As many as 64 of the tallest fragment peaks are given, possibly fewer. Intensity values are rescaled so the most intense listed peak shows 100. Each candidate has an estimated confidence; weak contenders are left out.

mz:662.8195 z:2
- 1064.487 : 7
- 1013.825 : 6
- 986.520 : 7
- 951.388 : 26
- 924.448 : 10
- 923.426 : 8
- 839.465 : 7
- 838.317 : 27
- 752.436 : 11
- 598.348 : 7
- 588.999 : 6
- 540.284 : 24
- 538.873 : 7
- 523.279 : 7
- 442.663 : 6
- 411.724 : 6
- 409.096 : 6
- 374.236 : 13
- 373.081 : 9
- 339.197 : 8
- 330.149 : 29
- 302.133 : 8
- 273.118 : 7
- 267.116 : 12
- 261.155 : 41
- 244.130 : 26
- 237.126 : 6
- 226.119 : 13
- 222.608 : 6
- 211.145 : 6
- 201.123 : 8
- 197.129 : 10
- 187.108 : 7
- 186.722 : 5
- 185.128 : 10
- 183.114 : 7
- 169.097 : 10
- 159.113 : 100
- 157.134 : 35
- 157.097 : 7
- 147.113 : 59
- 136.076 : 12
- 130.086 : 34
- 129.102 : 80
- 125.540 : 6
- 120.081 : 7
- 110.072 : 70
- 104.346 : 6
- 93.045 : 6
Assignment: C[Carbamidomethyl]N[Ammonia-loss]DLSHQILNK (70%)
Measured neutral mass: 1323.624 Da
Interpreted peaks: 110.07 = Imm-H; 129.10 = y1-H2O; 130.09 = y1-NH3; 147.11 = y1; 183.11 = internal LS-H2O; 201.12 = internal LS; 244.13 = y2-NH3; 261.16 = y2; 373.08 = b3; 374.24 = y3; 411.72 = y7-NH3++; 598.35 = y5-NH3; 752.44 = y6; 838.32 = b7; 839.47 = y7; 951.39 = b8; 1064.49 = b9

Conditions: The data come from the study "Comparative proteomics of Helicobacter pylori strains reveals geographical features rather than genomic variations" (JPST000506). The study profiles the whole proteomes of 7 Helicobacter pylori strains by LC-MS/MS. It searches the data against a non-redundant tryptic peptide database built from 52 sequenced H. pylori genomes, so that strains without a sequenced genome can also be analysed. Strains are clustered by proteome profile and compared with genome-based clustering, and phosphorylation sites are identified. The peptides result from digestion with trypsin.